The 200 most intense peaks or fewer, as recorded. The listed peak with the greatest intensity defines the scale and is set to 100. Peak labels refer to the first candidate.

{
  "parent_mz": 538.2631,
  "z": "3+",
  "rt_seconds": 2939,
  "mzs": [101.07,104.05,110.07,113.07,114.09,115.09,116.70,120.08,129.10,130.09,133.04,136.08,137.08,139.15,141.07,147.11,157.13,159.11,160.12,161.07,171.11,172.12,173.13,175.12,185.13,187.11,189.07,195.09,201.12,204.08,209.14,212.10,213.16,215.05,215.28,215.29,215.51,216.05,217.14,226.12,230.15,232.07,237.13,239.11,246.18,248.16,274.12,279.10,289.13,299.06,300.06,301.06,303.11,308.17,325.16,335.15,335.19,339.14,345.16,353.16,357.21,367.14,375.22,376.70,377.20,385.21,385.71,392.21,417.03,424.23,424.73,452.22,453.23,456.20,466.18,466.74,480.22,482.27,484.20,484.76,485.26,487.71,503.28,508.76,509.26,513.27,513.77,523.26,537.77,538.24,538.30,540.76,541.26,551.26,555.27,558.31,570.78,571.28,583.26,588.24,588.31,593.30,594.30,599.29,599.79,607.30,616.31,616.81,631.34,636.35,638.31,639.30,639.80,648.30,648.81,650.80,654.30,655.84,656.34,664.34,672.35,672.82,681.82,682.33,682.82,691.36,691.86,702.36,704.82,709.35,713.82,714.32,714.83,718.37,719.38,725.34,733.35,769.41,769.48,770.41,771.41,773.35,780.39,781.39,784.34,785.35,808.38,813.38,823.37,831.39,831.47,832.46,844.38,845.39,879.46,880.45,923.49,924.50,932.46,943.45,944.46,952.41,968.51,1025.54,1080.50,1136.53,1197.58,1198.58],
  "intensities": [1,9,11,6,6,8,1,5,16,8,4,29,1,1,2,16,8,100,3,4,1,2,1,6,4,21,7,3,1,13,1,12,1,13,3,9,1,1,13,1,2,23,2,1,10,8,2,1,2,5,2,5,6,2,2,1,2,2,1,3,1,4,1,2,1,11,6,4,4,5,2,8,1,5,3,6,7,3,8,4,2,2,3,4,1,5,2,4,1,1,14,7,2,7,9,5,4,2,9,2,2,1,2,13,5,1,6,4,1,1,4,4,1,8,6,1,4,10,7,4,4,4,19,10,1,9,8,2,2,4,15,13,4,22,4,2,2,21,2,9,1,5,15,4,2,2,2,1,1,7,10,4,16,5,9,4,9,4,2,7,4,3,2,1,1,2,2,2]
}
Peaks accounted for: 101.07 imm Q, 110.07 imm H, 129.10 y1-H2O, 130.09 y1-NH3, 133.04 imm C(cam), 147.11 y1, 204.08 a2, 232.07 b2, 246.18 y2, 303.11 b3, 308.17 int. GHI, 345.16 int. C(cam)AL, 357.21 y3-H2O, 367.14 int. GDGH, 375.22 y3, 484.76 y8^2, 485.26 y8^2 13C, 503.28 y4, 513.27 y9^2, 513.77 y9^2 13C, 570.78 y10^2, 571.28 y10^2 13C, 599.29 y11^2, 599.79 y11^2 13C, 631.34 y5, 655.84 y12^2, 656.34 y12^2 13C, 691.36 y13^2, 691.86 y13^2 13C, 718.37 y6, 719.38 y6 13C, 968.51 y8, 1025.54 y9, 1197.58 y11, 1198.58 y11 13C
Peptide call: AC(cam)ALGDGHISQQEVK
P(correct): 0.99
Elemental formula: C66H109N21O24S; Calculated mass: 1611.7675 Da; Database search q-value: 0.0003

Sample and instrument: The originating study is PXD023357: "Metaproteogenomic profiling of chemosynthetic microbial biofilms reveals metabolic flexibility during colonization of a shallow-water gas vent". The sample: organism: microbial mat metagenome (Epsilon- and Gammaproteobacteria); material: filamentous microbial biofilm; setting: shallow-water marine gas vent, about 3 m depth; extract: total protein, Laemmli buffer and urea, in-gel trypsin digest; method: label-free nanoLC-MS/MS, C18, Q Exactive HF, data-dependent acquisition. The proteins had been digested by trypsin.